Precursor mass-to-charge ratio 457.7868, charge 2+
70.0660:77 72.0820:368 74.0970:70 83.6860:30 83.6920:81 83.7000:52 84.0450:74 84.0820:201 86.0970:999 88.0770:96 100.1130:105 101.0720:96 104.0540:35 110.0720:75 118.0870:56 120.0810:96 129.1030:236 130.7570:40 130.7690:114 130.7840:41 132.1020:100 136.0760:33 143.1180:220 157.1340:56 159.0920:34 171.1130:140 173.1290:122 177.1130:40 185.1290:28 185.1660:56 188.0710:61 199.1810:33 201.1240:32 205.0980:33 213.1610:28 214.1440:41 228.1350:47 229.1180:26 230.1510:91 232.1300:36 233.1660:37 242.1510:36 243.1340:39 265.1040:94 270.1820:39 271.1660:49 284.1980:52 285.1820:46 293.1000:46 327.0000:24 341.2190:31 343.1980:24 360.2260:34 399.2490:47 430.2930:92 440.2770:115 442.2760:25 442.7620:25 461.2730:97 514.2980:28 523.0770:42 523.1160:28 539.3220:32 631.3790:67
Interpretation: GLLGITKNV - 99%
Modifications: none | Mass error: -0.7 ppm | Explained intensity: 46% | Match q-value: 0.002 | Protein: Disco-interacting protein 2 homolog A (DIP2A, Q14689) | Observed mass: 913.559 Da | Order not fixed by the main ion series: G1-L2
Identified fragments: 118.0870 y(1), 232.1300 y(2), 360.2260 y(3), 461.2730 y(4), 631.3790 y(6), 171.1130 b(2), 284.1980 b(3), 341.2190 b(4), 399.2490 b(8)^2, 343.1980 y(3)-NH3, 143.1180 a(2), 230.1510 TK internal, 72.0820 V immonium, 84.0820 K-NH3 immonium, 86.0970 L/I immonium

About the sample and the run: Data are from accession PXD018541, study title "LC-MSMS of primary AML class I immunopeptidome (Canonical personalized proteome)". The analysed material came from Homo sapiens. The peptides were analyzed without enzymatic digestion. Source instrument: Q Exactive HF.